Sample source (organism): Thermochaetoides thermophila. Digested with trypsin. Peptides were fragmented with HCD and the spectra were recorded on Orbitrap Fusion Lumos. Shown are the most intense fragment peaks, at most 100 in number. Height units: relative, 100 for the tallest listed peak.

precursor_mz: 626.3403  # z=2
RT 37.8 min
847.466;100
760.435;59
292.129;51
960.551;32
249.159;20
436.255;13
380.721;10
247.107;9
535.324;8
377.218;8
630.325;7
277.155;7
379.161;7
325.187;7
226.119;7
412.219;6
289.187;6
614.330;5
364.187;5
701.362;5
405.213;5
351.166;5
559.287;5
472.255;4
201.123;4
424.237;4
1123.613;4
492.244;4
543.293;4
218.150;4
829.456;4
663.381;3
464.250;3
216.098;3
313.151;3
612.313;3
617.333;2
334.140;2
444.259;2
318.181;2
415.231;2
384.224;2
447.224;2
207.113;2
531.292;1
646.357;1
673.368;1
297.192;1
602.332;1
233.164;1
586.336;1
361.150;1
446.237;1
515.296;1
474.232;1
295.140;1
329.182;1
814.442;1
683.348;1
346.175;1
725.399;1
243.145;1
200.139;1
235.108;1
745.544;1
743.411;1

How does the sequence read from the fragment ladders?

Precursor m/z = 626.3403, charge = 2+, neutral mass = 1250.666 Da.

For the y series, read from the C-terminus and start from water plus a proton (19.018):
y2 218.150: +199.132 = tentatively A + K, order unknown
y3 289.187: +71.037 = A
y4 436.255: +147.068 = F
y5 535.324: +99.069 = V
y6 663.381: +128.057 = Q
y7 760.435: +97.054 = P
y8 847.466: +87.031 = S
y9 960.551: +113.085 = L/I
y10 1123.613: +163.062 = Y
Interval from the last y ion to the full peptide (MH+): 128.06 = tentatively Q, or A + G, order unknown

Reading from the N-terminal end, the b series starts at a proton (1.007):
b 292.129: +291.122 = tentatively Q + Y, order unknown
b 405.213: +113.084 = L/I
b 492.244: +87.031 = S

Partial sequence: [128.06]YLSPQVFA[199.132]. Each L may be isoleucine.

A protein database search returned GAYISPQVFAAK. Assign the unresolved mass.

GA accounts for the 128.06 gap (calc. 128.059).
AK accounts for the 199.132 gap (calc. 199.132).
Whole peptide: calculated 1250.666 Da, measured 1250.666.

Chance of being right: 0.99
Fragment ions: 218.15 is y2, 289.19 is y3, 436.26 is y4, 535.32 is y5, 663.38 is y6, 760.44 is y7, 380.72 is y7++, 847.47 is y8, 424.24 is y8++, 960.55 is y9, 1123.61 is y10, 292.13 is b3, 405.21 is b4, 492.24 is b5, 200.14 is y2-H2O, 201.12 is y2-NH3, 646.36 is y6-NH3, 743.41 is y7-NH3, 829.46 is y8-H2O, 415.23 is y8-H2O++, 474.23 is b5-H2O, 377.22 is a4, 464.25 is a5, 617.33 is precursor-H2O++, 207.11 is AY-CO internal, 226.12 is PQ internal, 235.11 is AY internal, 249.16 is YI-CO internal, 277.16 is YI internal, 295.14 is SPQ-H2O internal, 313.15 is SPQ internal, 318.18 is VFA internal, 325.19 is PQV internal, 346.18 is YIS-H2O internal, 364.19 is YIS internal, 412.22 is SPQV internal, 446.24 is QVFA internal, 472.26 is PQVF internal, 543.29 is PQVFA internal, 614.33 is PQVFAA internal